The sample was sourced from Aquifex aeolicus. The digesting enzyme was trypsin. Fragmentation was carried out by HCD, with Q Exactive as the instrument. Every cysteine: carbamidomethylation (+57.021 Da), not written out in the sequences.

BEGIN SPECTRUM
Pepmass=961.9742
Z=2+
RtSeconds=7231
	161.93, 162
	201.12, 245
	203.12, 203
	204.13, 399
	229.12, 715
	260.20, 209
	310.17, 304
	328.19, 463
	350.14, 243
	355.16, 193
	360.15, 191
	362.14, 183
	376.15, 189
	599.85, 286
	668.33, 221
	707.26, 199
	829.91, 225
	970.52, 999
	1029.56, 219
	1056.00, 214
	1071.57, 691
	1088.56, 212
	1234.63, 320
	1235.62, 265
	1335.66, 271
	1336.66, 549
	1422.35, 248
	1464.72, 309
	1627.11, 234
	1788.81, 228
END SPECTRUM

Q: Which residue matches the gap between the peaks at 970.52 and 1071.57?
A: Measured gap 101.05 versus residue mass 101.05: a match to threonine (T).

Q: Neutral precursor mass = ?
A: 1921.934 Da, the result of (m/z minus 1.00728) times 2.

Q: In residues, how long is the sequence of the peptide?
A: The peptide is 17 residues long.

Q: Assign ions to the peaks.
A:
204.13	y_2+ +GK
970.52	y_9+
1071.57	y_10+ +T
1234.63	y_11+ +Y
1464.72	y_13+ +ET
229.12	b_2+ +EV
328.19	b_3+ +V
310.17	b_3-H2O+
201.12	a_2+
355.16	int PEQ
362.14	int MET
668.33	int PEQIEA

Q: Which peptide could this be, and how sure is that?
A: EVVMETYTPEQIEAVGK (very high, 99%)

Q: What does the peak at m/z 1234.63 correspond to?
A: That peak, m/z 1234.63, is y_11+: the last 11 residues (YTPEQIEAVGK), charge 1+.

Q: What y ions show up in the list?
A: y2, y9, y10, y11 and y13.

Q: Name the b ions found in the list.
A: b2 and b3.

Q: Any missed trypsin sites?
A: The peptide contains none.